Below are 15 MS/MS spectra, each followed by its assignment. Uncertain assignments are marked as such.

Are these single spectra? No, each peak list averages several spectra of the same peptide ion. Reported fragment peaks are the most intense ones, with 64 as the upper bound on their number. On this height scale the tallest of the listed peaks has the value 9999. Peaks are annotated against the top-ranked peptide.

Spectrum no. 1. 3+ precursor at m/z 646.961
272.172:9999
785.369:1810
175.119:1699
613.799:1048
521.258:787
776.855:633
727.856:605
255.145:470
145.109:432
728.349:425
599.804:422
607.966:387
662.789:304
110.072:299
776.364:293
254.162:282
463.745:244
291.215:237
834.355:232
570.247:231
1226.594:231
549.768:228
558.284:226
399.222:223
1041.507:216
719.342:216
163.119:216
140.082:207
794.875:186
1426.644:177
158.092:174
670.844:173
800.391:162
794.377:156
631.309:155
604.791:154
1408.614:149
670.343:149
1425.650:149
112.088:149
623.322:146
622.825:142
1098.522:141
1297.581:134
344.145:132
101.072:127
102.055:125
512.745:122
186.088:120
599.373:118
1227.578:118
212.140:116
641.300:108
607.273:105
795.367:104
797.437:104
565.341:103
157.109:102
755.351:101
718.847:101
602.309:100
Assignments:
mz,ion
272.172,y2
785.369,b13-H3PO4^2
175.119,y1
613.799,b10-H3PO4^2
521.258,b8-H3PO4^2
727.856,b12-H3PO4^2
255.145,y2-NH3
145.109,tag ion
728.349,b12-H3PO4^2 13C
662.789,b10^2
254.162,y2-H2O
463.745,b7-H3PO4^2
834.355,b13^2
570.247,b8^2
1226.594,b10-H3PO4
549.768,b9-H3PO4^2
399.222,b6-H3PO4^2
1041.507,b8-H3PO4
158.092,y1-NH3
670.844,b11-H3PO4^2 13C
800.391,y7
670.343,b11-H3PO4^2
112.088,imm(R-NH3)
1098.522,b9-H3PO4
344.145,int(IDD)
101.072,imm(Q)
102.055,imm(E)
186.088,int(GQ)
599.373,b4
1227.578,b10-H3PO4 13C
797.437,b6-H3PO4
157.109,y1-H2O
What it could be:
1. [iTRAQ4plex]-QGLRES[Phospho]EDGQIDDPR (very high)
Formula: C72[13C]3H124N24[15N]O33P; Protein: Junctional cadherin 5-associated protein (Jcad, Q5DTX6); Species: Mus musculus; Order taken from the database: Q1-R4, E5-D8, G9-Q10, I11-D13

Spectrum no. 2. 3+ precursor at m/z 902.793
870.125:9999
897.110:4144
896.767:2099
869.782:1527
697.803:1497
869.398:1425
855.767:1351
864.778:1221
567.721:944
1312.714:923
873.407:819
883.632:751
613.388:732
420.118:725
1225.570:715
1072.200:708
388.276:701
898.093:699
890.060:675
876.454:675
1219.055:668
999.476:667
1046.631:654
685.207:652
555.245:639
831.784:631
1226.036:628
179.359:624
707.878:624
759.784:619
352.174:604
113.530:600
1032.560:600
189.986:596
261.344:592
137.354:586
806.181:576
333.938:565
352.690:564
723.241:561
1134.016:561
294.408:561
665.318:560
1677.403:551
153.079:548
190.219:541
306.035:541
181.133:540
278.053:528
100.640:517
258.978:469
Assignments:
mz,ion
870.125,p-H3PO4^3
897.110,p-NH3^3
896.767,p-H2O^3
388.276,y2
1032.560,y5
What it could be:
1. [iTRAQ4plex]-LS[Phospho]NEDILK[iTRAQ4plex]LLS[Phospho]EY[Phospho]K[iTRAQ4plex]K[iTRAQ4plex]P (low)

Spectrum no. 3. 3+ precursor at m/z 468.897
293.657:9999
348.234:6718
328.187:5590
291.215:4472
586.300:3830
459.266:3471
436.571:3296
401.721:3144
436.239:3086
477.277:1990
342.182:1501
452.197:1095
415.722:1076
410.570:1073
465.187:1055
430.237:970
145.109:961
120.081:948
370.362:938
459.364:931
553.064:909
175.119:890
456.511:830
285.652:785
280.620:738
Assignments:
mz,ion
293.657,b4-H3PO4^2
348.234,y2
291.215,y1
586.300,b4-H3PO4
459.266,y3-H2O
436.571,p-H3PO4^3 13C
436.239,p-H3PO4^3
477.277,y3
342.182,b5-H3PO4^2
415.722,b6-H3PO4^2
145.109,tag ion
120.081,imm(F)
What it could be:
1. [iTRAQ4plex]-RSES[Phospho]PFEGK[iTRAQ4plex] (high)
Formula: C52[13C]6H94N15[15N]2O21P; Protein: Microtubule-associated protein 1B (Map1b, P14873); Species: Mus musculus; Order taken from the database: R1-F6

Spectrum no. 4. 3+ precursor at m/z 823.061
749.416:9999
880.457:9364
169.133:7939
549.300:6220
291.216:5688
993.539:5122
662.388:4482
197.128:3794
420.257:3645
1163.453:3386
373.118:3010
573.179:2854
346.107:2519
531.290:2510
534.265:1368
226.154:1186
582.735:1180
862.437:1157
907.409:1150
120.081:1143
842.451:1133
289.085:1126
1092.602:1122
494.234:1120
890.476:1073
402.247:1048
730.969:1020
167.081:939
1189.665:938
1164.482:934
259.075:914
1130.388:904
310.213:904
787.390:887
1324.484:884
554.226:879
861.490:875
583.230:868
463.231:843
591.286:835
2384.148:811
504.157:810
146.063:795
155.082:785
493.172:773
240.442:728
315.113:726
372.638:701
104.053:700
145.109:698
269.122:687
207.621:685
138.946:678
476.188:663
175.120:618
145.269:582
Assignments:
mz,ion
749.416,y5
880.457,y6
169.133,int(PV-CO)
549.300,y3
291.216,y1
993.539,y7
662.388,y4
197.128,int(PV)
420.257,y2
531.290,y3-H2O
534.265,int(PPPGNA)
862.437,y6-H2O
1092.602,y8
494.234,int(PPGNAG)
890.476,y16^2
402.247,y2-H2O
1189.665,y9
310.213,int(PVI)
463.231,int(PPPGN)
155.082,int(PG)
104.053,imm(M)
145.109,tag ion
269.122,int(PGN)
What it could be:
1. [iTRAQ4plex]-MNMS[Phospho]PPPGNAGPVIMSLEEK[iTRAQ4plex] (very high)
Formula: C97[13C]6H172N25[15N]2O34PS3; Protein: Polyadenylate-binding protein 2 (Pabpn1, Q8CCS6); Species: Mus musculus; Order taken from the database: M1-S4, P5-G11

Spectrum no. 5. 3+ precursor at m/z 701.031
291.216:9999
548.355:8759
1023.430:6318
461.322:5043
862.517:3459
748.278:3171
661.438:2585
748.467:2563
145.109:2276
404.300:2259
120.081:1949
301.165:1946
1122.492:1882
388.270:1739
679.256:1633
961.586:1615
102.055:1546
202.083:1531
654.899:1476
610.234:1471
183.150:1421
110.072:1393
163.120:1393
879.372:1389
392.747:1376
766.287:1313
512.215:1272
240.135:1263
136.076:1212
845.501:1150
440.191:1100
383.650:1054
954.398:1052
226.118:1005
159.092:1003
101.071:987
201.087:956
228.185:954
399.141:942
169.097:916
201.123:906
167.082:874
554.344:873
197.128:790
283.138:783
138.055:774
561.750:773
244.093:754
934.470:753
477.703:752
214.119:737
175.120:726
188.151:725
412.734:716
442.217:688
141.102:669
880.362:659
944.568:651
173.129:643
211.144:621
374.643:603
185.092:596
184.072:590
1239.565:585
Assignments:
mz,ion
291.216,y1
548.355,y4
1023.430,b9-H2O
461.322,y3
862.517,y7
661.438,y5
748.467,y6
145.109,tag ion
404.300,y2
301.165,b2-H3PO4
1122.492,b10-H2O
679.256,b5-H2O
961.586,y8
202.083,int(NS)
610.234,b4
879.372,b7-H2O
766.287,b6-H2O
954.398,b8
399.141,b2
201.123,int(SL)
214.119,int(VN)
880.362,b7-NH3
944.568,y8-NH3
173.129,int(SL-CO)
184.072,int(NS-H2O)
1239.565,b11
What it could be:
1. [iTRAQ4plex]-SS[Phospho]PNSSLGSVVNSLSGLK[iTRAQ4plex] (high)
2. [iTRAQ4plex]-S[Phospho]SPNSSLGSVVNSLSGLK[iTRAQ4plex] (very low)
Formula: C80[13C]6H150N23[15N]2O33P; Protein: DENN domain-containing protein 4C (Dennd4c, A6H8H2); Species: Mus musculus; Order taken from the database: S1-S2, P3-N4, S5-G8, S9-V10

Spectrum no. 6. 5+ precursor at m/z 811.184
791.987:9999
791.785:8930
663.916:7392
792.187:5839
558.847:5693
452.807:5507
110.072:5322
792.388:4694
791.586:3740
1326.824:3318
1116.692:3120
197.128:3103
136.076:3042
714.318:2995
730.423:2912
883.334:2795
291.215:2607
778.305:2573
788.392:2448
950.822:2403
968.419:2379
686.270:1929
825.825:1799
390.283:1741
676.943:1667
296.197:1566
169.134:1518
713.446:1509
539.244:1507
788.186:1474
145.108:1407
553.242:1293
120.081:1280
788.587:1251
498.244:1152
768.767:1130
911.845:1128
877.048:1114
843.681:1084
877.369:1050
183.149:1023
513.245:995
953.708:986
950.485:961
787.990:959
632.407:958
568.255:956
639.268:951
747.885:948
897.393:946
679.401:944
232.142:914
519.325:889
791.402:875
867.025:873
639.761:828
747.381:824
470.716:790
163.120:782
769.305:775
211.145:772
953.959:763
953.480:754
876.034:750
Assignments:
mz,ion
791.987,p-H3PO4^5 13C2
791.785,p-H3PO4^5 13C
663.916,y9^2
792.187,p-H3PO4^5 13C3
558.847,y7^2
452.807,y5^2
110.072,imm(H)
791.586,p-H3PO4^5
1326.824,y9
1116.692,y7
197.128,int(PV)
714.318,b5
730.423,y17^3
883.334,b16-H3PO4^2
291.215,y1
950.822,y23^3 13C
968.419,b9-H3PO4
825.825,b15-H3PO4^2
390.283,y2
296.197,int(PVV)
169.134,int(PV-CO)
713.446,y10^2
145.108,tag ion
553.242,b10-H3PO4^2
120.081,imm(F)
498.244,b3
768.767,y18^3
911.845,b17-H3PO4^2
183.149,int(PL-CO)
950.485,y23^3
632.407,y4
639.268,b12-H3PO4^2
232.142,b1
519.325,y3
867.025,y13-H2O^2
639.761,b12-H3PO4^2 13C
211.145,int(PL)
876.034,y13^2
What it could be:
1. [iTRAQ4plex]-SHETDGGS[Phospho]AHGDEEDDGPHFEPVVPLPDK[iTRAQ4plex]IEVK[iTRAQ4plex] (high)
2. [iTRAQ4plex]-SHET[Phospho]DGGSAHGDEEDDGPHFEPVVPLPDK[iTRAQ4plex]IEVK[iTRAQ4plex] (very low)
Formula: C164[13C]9H264N44[15N]3O63P; Protein: E3 SUMO-protein ligase RanBP2 (Ranbp2, Q9ERU9); Species: Mus musculus; Order taken from the database: H2-E3, T4-D5, G6-H10, G11-D15, G17-F20, E21-V23, P25-L26, P27-D28

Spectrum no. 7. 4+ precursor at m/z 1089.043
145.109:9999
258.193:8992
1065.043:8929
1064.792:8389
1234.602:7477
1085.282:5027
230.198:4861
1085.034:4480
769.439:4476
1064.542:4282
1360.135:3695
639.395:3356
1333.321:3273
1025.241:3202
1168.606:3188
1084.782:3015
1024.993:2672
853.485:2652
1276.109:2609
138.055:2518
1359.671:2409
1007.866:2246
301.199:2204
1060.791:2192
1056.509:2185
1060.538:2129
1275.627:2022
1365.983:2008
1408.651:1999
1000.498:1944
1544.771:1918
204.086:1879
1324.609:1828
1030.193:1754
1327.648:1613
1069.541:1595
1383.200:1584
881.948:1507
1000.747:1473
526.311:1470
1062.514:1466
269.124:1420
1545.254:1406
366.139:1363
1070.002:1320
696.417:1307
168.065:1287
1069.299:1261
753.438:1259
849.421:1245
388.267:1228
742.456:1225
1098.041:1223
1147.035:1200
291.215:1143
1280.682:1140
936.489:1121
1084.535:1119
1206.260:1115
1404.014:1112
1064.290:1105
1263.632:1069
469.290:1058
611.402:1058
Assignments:
mz,ion
145.109,tag ion
258.193,b1
1065.043,p-H3PO4^4 13C2
1064.792,p-H3PO4^4 13C
1234.602,y13
1085.282,p-NH3^4 13C2
230.198,a1
1085.034,p-NH3^4 13C
769.439,b13^2
1064.542,p-H3PO4^4
1360.135,y26^2
639.395,b5
1168.606,b11
1084.782,p-NH3^4
853.485,b15^2
1276.109,y25-H3PO4^2 13C
1359.671,y27-H3PO4^2
1275.627,y25-H3PO4^2
1365.983,y39^3
1408.651,y27^2
1000.498,y38^4
1544.771,y28^2
1324.609,y25^2
1069.541,y21-H3PO4^2
1000.747,y38^4 13C
526.311,b4
1062.514,y29^3
269.124,int(PNG)
1545.254,y28^2 13C
1070.002,y20^2
696.417,b6
753.438,b7
1098.041,y22-H3PO4^2
1147.035,y22^2
936.489,y10
1084.535,p-H2O^4
469.290,b3
611.402,a5
What it could be:
1. [iTRAQ4plex]-LPNGLGGPNGFPK[iTRAQ4plex]PAPEEGPPELNRQS[Phospho]PNSSSAATSVASR (high)
Formula: C178[13C]6H295N54[15N]2O64P; Protein: Probable E3 ubiquitin-protein ligase IRF2BPL (Irf2bpl, Q8K3X4); Species: Mus musculus; Order taken from the database: P8-F11, P16-E18, G19-P20, P21-S27, P28-S30, S31-R40

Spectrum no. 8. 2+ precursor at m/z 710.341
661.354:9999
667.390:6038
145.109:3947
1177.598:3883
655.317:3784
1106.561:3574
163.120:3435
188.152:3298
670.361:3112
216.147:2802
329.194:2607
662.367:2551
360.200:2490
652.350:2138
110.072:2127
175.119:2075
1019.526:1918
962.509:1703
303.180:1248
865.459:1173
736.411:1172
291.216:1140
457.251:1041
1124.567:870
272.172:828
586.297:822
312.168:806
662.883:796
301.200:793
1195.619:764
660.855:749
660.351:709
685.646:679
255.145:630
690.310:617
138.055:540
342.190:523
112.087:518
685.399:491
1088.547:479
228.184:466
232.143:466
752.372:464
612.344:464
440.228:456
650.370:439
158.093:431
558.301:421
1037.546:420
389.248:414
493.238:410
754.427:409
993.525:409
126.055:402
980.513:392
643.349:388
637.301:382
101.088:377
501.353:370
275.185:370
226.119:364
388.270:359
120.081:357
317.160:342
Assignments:
mz,ion
661.354,p-H3PO4^2
667.390,y6
145.109,tag ion
655.317,b6-H3PO4
1106.561,y11-H3PO4
188.152,a1
216.147,b1
329.194,y3
360.200,b3
175.119,y1
1019.526,y10-H3PO4
962.509,y9-H3PO4
303.180,b2
865.459,b8-H3PO4
736.411,y7-H3PO4
457.251,b4
272.172,y2
586.297,b5
312.168,y3-NH3
255.145,y2-NH3
342.190,b3-H2O
112.087,imm(R-NH3)
752.372,b7-H3PO4
440.228,y4-NH3
650.370,y6-NH3
158.093,y1-NH3
558.301,a5
275.185,a2
What it could be:
1. [iTRAQ4plex]-ASGPES[Phospho]PLQGPR (very high)
Formula: C54[13C]3H95N17[15N]O22P; Protein: Histone-lysine N-methyltransferase 2B (Kmt2b, O08550); Species: Mus musculus; Order taken from the database: P7-Q9

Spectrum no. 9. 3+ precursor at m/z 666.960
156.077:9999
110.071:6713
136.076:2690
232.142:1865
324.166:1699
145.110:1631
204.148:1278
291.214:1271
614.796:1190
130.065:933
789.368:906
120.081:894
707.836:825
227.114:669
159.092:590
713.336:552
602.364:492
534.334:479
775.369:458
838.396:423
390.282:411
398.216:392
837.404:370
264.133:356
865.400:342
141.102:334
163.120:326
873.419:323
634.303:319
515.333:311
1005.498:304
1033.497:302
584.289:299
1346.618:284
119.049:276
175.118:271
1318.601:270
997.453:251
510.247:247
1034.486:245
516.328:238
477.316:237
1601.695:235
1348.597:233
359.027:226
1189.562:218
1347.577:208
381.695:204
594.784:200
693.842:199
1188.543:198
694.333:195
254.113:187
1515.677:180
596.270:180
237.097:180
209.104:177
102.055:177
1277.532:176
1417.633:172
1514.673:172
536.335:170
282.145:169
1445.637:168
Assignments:
mz,ion
156.077,y1
110.071,imm(H)
136.076,imm(Y)
232.142,b1
324.166,y3
145.110,tag ion
204.148,a1
614.796,b9-H3PO4^2
789.368,b11-H3PO4^2
120.081,imm(F)
707.836,b10-H3PO4^2
227.114,y2
159.092,imm(W)
713.336,b5-H3PO4
398.216,b3-H3PO4
865.400,int(PFRDWY)
873.419,b13-H3PO4^2
634.303,p-H3PO4^3
584.289,b4-H3PO4
1189.562,y9 13C
594.784,y9^2
1188.543,y9
209.104,y2-H2O
102.055,imm(E)
What it could be:
1. [iTRAQ4plex]-SPS[Phospho]WEPFRDWYPAH (high)
2. [iTRAQ4plex]-S[Phospho]PSWEPFRDWYPAH (very low)
Formula: C89[13C]3H120N22[15N]O26P; Protein: Heat shock protein beta-1 (Hspb1, P14602); Species: Mus musculus; Order taken from the database: P2-E5, P6-Y11

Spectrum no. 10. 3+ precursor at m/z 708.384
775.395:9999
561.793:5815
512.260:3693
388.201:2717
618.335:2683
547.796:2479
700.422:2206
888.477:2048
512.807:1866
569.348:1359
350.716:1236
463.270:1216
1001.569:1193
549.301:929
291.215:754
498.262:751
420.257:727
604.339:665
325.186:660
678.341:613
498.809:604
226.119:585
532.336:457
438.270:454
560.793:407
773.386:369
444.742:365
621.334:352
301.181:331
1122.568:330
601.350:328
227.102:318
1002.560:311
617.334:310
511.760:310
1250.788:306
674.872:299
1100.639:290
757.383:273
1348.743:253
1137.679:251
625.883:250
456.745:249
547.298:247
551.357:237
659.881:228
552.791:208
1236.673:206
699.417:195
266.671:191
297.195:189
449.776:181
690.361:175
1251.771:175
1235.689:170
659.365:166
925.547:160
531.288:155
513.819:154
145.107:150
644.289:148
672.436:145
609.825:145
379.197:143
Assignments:
mz,ion
775.395,y5
561.793,b7^2
512.260,b6^2
388.201,y5^2
618.335,b8^2
700.422,b4-H3PO4
888.477,y6
512.807,b7-H3PO4^2
569.348,b8-H3PO4^2
350.716,b4-H3PO4^2
463.270,b6-H3PO4^2
1001.569,y7
549.301,y3
291.215,y1
420.257,y2
325.186,int(VPQ)
678.341,y4
226.119,int(PQ)
532.336,b2
438.270,int(PQVL)
444.742,y6^2
301.181,b3-H3PO4^2
1122.568,b7
601.350,b3-H3PO4
227.102,int(PE)
1002.560,y7 13C
1250.788,b9-H3PO4
674.872,b9^2
1100.639,y8
757.383,y5-H2O
1348.743,b9
1137.679,b8-H3PO4
625.883,b9-H3PO4^2
551.357,int(PQVLL)
552.791,b7-H2O^2
266.671,b2^2
1251.771,b9-H3PO4 13C
925.547,b6-H3PO4
531.288,y3-H2O
145.107,tag ion
609.825,b8-NH3^2
379.197,y5-H2O^2
What it could be:
1. [iTRAQ4plex]-K[iTRAQ4plex]DS[Phospho]VPQVLLPEEEK[iTRAQ4plex] (very high)
Formula: C83[13C]9H156N20[15N]3O31P; Protein: Rho guanine nucleotide exchange factor 6 (Arhgef6, Q8K4I3); Species: Mus musculus; Order taken from the database: K1-D2, S3-Q6

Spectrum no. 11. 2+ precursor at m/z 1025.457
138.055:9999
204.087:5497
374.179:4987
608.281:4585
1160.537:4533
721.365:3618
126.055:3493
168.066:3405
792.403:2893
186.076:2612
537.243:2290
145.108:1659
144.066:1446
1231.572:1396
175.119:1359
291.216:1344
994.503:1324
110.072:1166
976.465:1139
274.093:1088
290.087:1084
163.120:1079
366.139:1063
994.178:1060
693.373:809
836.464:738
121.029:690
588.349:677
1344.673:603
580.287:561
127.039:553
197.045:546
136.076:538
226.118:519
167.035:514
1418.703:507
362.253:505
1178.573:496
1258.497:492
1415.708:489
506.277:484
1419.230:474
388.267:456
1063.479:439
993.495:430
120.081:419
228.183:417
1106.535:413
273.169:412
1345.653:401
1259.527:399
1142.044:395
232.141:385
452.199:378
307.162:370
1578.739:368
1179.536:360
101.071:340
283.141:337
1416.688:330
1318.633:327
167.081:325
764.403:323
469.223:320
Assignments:
mz,ion
374.179,b3
608.281,b5
1160.537,y11-H3PO4
721.365,b6
792.403,b7
537.243,b4
145.108,tag ion
1231.572,y12-H3PO4
175.119,y1
976.465,p-H3PO4^2
693.373,a6
580.287,a5
136.076,imm(Y)
226.118,int(APG)
1415.708,y14-H3PO4
506.277,y4
1063.479,y10-H3PO4
101.071,imm(Q)
1416.688,y14-H3PO4 13C
764.403,a7
What it could be:
1. [iTRAQ4plex]-GGDYALAPGS[Phospho]QSSEMSLR (low)
2. [iTRAQ4plex]-GGDYALAPGSQS[Phospho]SEMSLR (very low)
3. [iTRAQ4plex]-GGDYALAPGSQSS[Phospho]EMSLR (very low)

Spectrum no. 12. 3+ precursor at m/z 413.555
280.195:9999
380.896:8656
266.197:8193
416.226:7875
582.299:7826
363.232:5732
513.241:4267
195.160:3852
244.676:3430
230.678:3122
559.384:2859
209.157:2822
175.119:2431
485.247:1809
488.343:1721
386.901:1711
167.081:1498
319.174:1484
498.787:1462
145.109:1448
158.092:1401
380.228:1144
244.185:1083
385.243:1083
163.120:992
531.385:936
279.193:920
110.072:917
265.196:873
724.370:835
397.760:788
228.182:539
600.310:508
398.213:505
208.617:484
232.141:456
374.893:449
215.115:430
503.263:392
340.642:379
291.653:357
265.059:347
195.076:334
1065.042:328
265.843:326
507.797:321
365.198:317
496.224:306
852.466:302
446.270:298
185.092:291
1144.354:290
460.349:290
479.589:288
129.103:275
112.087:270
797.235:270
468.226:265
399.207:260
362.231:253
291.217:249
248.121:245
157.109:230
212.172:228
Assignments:
mz,ion
280.195,b3^2
380.896,p-H3PO4^3
416.226,y4
582.299,y6-H3PO4
363.232,b5-H3PO4^2
244.676,b2^2
559.384,b3
209.157,b1^2
175.119,y1
485.247,y5-H3PO4
488.343,b2
167.081,int(PS-H2O)
319.174,y3
145.109,tag ion
158.092,y1-NH3
531.385,a3
724.370,y8-H3PO4
398.213,y4-H2O
208.617,y4^2
232.141,y2
215.115,y2-NH3
340.642,y6^2
291.653,y6-H3PO4^2
265.059,int(PS[Phospho])
185.092,int(PS)
460.349,a2
112.087,imm(R-NH3)
157.109,y1-H2O
What it could be:
1. [iTRAQ4plex]-K[iTRAQ4plex]AAPS[Phospho]PSGR (very high)
Formula: C44[13C]6H88N15[15N]2O17P; Protein: Scavenger receptor class F member 2 (Scarf2, P59222); Species: Mus musculus; Order taken from the database: P4-S5

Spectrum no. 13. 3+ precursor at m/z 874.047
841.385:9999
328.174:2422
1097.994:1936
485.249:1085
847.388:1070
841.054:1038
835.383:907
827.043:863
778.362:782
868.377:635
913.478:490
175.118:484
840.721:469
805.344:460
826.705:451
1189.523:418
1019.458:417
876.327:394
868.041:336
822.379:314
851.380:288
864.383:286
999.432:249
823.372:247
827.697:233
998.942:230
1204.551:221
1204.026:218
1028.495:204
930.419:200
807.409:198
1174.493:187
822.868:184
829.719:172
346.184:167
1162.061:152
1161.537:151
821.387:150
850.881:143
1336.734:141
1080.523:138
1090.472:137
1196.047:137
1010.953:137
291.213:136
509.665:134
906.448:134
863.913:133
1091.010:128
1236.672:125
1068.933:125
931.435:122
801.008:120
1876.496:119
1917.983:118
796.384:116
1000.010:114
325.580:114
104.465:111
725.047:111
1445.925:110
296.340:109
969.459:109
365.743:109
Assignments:
mz,ion
841.385,p-H3PO4^3
328.174,b3-H3PO4
1097.994,y18^2
485.249,y3
778.362,b7-H3PO4
868.377,p-NH3^3
913.478,y7
175.118,y1
805.344,b14-H3PO4^2
1019.458,b18-H3PO4^2
876.327,b7
868.041,p-H2O^3
822.379,y13^2
864.383,y14-NH3^2
999.432,y16^2 13C
823.372,y13^2 13C2
998.942,y16^2
1028.495,y8
930.419,y15^2
822.868,y13^2 13C
863.913,y14-H2O^2
What it could be:
1. [iTRAQ4plex]-GGS[Phospho]PTHDTPSC[Carbamidomethyl]RDDLLSDYFR (very high)
Formula: C104[13C]3H163N31[15N]O41PS; Protein: Protein Daple (Ccdc88c, Q6VGS5); Species: Mus musculus; Order taken from the database: G1-S3, P4-T5, P9-D13, L15-D18, Y19-F20

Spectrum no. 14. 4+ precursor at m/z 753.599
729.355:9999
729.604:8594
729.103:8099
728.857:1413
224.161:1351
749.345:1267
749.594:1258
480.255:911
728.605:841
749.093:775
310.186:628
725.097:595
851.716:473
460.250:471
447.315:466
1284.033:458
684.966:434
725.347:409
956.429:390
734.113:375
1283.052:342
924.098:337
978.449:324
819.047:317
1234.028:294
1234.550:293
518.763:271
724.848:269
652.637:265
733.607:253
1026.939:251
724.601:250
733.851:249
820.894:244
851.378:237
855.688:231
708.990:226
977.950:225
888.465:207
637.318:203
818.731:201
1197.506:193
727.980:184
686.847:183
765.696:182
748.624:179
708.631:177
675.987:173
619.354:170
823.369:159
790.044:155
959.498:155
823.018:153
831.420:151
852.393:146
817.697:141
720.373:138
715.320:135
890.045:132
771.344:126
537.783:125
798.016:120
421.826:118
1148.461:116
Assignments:
mz,ion
729.355,p-H3PO4^4 13C
729.604,p-H3PO4^4 13C2
729.103,p-H3PO4^4
224.161,y2^2
749.345,p-NH3^4
749.594,p-NH3^4 13C
480.255,y8^2
749.093,p-H2O^4
310.186,y4^2
851.716,y22^3 13C
460.250,b3
447.315,y2
684.966,b17^3
1283.052,b23^2
978.449,b17-H3PO4^2 13C
1234.028,b23-H3PO4^2
518.763,b8^2
1026.939,b17^2
820.894,y14^2
851.378,y22^3
855.688,b23^3
977.950,b17-H3PO4^2
888.465,y7
637.318,b11-H3PO4^2
686.847,b12-H3PO4^2
708.631,b18^3
619.354,y4
959.498,y8
771.344,y13^2
What it could be:
1. [iTRAQ4plex]-SLDGEFSRPAS[Phospho]VSENHDAGPDGDK[iTRAQ4plex]R (moderate)
2. [iTRAQ4plex]-SLDGEFS[Phospho]RPASVSENHDAGPDGDK[iTRAQ4plex]R (very low)

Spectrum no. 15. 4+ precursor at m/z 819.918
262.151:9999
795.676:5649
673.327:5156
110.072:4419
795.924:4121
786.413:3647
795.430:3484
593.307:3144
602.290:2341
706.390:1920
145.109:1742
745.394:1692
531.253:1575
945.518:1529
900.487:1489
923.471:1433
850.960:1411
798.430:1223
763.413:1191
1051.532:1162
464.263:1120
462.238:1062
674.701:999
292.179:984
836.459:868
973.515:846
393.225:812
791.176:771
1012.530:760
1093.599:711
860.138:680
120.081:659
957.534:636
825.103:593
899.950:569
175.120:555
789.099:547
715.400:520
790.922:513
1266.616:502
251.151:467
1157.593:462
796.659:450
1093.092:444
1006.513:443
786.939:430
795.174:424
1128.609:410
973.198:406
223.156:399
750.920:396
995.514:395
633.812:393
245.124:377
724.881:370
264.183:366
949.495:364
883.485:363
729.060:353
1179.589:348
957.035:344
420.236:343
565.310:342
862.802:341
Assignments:
mz,ion
262.151,y2
795.676,p-H3PO4^4 13C
673.327,y7
110.072,imm(H)
795.924,p-H3PO4^4 13C2
786.413,y8
795.430,p-H3PO4^4
593.307,b4
602.290,y6
706.390,b5
145.109,tag ion
745.394,y21^3
531.253,y5
945.518,b8-H3PO4
900.487,b15-H3PO4^2
923.471,y9
850.960,b14-H3PO4^2
763.413,b6
1051.532,y11
464.263,b3
462.238,y9^2
674.701,y19^3
292.179,b1
393.225,b2
1093.599,b19-H3PO4^2 13C
120.081,imm(F)
957.534,b16-H3PO4^2 13C
899.950,b14^2
175.120,y1
715.400,b11-H3PO4^2
1266.616,y13
251.151,int(HL)
1157.593,b10-H3PO4
1093.092,b19-H3PO4^2
1128.609,b20-H3PO4^2
223.156,int(HL-CO)
750.920,b12-H3PO4^2
633.812,y13^2
245.124,y2-NH3
264.183,a1
1179.589,y12
957.035,b16-H3PO4^2
565.310,a4
What it could be:
1. [iTRAQ4plex]-FTAELGLS[Phospho]PDK[iTRAQ4plex]AAEVLSQGAHLAAGPDSR (very high)
Formula: C134[13C]6H227N38[15N]2O48P; Protein: Hypermethylated in cancer 1 protein (Hic1, Q9R1Y5); Species: Mus musculus; Order taken from the database: L7-S8, P9-D10, K11-E14, V15-L16, G19-A20, G25-D27

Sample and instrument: Source species: Mus musculus. Precursor fragmentation: HCD.